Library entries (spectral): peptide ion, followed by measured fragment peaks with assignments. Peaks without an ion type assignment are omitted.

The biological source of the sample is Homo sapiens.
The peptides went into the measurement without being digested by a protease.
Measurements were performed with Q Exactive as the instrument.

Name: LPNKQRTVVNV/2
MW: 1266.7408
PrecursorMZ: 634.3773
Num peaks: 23
183.149 6 a2+
211.144 5 b2+
214.119 4 y2-H2O+
215.103 3 y2-NH3+
232.129 8 y2+
331.198 3 y3+
340.198 3 int PNK
453.282 2 b4+
460.774 2 b8-NH3++
510.302 3 b9-NH3++
518.817 13 b9++
529.308 7 y9++
567.327 2 b10-NH3++
569.325 11 y10-NH3++
625.371 9 p-H2O++
687.414 4 y6+
815.471 14 y7+
937.554 21 b8+
943.565 14 y8+
1008.635 3 a9+
1036.623 14 b9+
1057.606 22 y9+
1154.659 100 y10+
Certainty: 99%

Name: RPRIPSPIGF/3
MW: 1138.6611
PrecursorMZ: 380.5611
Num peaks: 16
166.086 30 y1+
223.108 18 y2+
506.320 2 b4-NH3+
523.346 2 b4+
679.434 6 a6+
689.420 8 b6-H2O+
690.406 6 b6-NH3+
707.430 38 b6+
776.485 6 a7+
786.473 9 b7-H2O+
804.478 17 b7+
889.572 100 a8+
917.566 38 b8+
946.593 18 a9+
957.559 2 b9-NH3+
974.588 65 b9+
Certainty: 99%